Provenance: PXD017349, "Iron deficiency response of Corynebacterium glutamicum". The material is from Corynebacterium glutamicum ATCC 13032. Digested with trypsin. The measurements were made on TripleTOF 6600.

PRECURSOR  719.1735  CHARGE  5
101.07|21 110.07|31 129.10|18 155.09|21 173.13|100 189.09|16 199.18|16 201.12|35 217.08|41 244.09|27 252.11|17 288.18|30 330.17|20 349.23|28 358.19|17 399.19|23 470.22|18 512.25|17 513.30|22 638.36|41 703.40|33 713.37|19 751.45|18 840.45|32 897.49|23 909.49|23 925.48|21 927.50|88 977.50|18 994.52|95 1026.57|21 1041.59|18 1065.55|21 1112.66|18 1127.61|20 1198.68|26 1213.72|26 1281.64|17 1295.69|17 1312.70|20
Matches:
#1 TVSEIATDPALRAEIQDAVNNANATVSHSEAIKR	0.60
#2 other	0.40
Precursor neutral mass: 3590.831 Da
Assigned peaks: imm Q = 101.07; imm H = 110.07; a2 = 173.13; int(SE-CO) = 189.09; int(SE) = 217.08; int(QD) = 244.09; int(SEI) = 330.17; b4-H2O = 399.19; y6 = 703.40; y20 3+ = 713.37; y7 = 840.45; y8-H2O = 909.49; y8 = 927.50; y9 = 1026.57; y10 = 1127.61; y11 = 1198.68; y12-NH3 = 1295.69; y12 = 1312.70